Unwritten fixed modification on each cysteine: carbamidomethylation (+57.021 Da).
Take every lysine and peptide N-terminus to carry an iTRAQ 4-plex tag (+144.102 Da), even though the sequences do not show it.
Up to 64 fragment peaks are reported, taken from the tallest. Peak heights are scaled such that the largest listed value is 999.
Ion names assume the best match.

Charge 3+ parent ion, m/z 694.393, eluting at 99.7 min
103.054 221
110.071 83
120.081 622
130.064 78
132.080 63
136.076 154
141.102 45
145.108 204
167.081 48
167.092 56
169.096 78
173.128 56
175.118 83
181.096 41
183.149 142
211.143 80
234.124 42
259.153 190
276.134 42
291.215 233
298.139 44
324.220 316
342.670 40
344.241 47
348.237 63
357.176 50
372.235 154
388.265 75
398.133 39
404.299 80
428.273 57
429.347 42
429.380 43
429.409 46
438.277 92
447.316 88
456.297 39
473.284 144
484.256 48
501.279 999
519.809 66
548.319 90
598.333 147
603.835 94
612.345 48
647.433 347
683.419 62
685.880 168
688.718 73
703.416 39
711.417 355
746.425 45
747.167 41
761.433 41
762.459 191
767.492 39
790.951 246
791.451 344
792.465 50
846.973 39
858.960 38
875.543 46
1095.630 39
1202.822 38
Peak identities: y1 +R (175.118); y2 +K (447.316); y4 +SL (647.433); y4 2+ (324.220); y5 +D (762.459); y6 +I (875.543); y6 2+ (438.277); y7 2+ +Y (519.809); y8 +G (1095.630); y8 2+ (548.319); y9 2+ +Q (612.345); y10 2+ +F (685.880); y12 2+ +PI (790.951); b1 +N (259.153); b2 +L (372.235); b3 +E (501.279); b4 +P (598.333); b5 +I (711.417); y9-NH3 2+ (603.835); b3-NH3 (484.256); a2 (344.241); a3 (473.284); a5 (683.419); parent-NH3 3+ (688.718); PI-CO internal (183.149); PI internal (211.143); FQ internal (276.134); imm. F (120.081); imm. Y (136.076); cleaved tag (145.108); y12 2+ iso1 (791.451)
Potential peptides:
- NLEPIFQGYIDSLKR: 99%
Mods: only the fixed ones
Formula: C90[13C]6H153N23[15N]2O26
Bonds covered: 13 of 14
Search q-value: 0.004
Protein match: Keratin, type II cytoskeletal 2 epidermal (KRT2, P35908)
Species: Homo sapiens
Precursor neutral mass: 2080.157 Da
Termini: one end was not made by the enzyme
Order taken from the database: S12-L13

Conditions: This sample is of Homo sapiens origin. Protease used: trypsin. Which instrument and fragmentation? LTQ Orbitrap and HCD.